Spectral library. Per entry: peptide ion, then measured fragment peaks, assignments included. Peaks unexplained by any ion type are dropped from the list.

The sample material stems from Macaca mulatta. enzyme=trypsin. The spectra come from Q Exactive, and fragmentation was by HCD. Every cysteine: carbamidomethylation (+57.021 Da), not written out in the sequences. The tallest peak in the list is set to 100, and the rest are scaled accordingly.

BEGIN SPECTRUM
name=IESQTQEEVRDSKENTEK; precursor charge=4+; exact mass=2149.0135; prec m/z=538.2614
# Ion m/z  Abundance  label
101.071  20.4  imm Q
102.055  10.0  imm E
129.102  19.3  y(1)-H2O
147.113  19.9  y(1)
215.139  100.0  a(2)
216.098  42.8  internal SQ
230.112  6.7  internal QT
243.134  44.4  b(2)
418.211  29.8  y(7)++
533.762  8.8  precursor-H2O++++
534.012  4.7  precursor-H2O++++ isotope
553.776  7.0  y(9)++
603.309  6.1  y(10)++
620.286  14.6  y(5)
732.348  28.6  y(12)++
787.867  7.3  y(13)-NH3++
796.370  25.0  y(13)++
835.404  17.7  y(7)
837.897  8.2  y(14)-H2O++
846.905  66.3  y(14)++
902.421  5.9  y(15)-NH3++
END SPECTRUM
Match confidence: almost certain

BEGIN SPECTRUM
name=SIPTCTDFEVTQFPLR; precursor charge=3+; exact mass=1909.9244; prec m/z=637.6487
# Ion m/z  Abundance  label
101.071  6.6  imm Q
102.055  17.3  imm E
120.081  38.7  imm F
171.114  6.6  internal PT-CO
173.128  100.0  a(2)
175.119  17.9  y(1)
181.097  1.7  internal PT-H2O
183.113  4.1  b(2)-H2O
193.131  4.9  y(3)++
199.108  7.9  internal PT
201.123  21.0  b(2)
212.104  3.5  internal TQ-H2O
230.113  14.8  internal TQ
262.086  3.7  internal TC
277.118  5.9  internal FE
288.202  4.2  y(2)
341.129  8.0  internal PTC-H2O
359.137  7.0  internal PTC
368.230  6.0  y(3)-NH3
372.705  3.7  y(6)-NH3++
377.112  1.9  internal CTD
377.184  1.7  internal TQF
381.219  6.4  y(6)++
385.256  39.7  y(3)
460.187  5.4  internal PTCT
532.324  54.2  y(4)
575.213  29.7  internal PTCTD
643.360  6.8  y(5)-NH3
660.382  37.8  y(5)
722.283  9.1  internal PTCTDF
744.404  1.8  y(6)-NH3
761.430  55.8  y(6)
860.502  22.2  y(7)
989.545  9.2  y(8)
1033.421  5.2  b(9)-H2O
1051.437  1.8  b(9)
1136.599  4.9  y(9)
END SPECTRUM
Match confidence: almost certain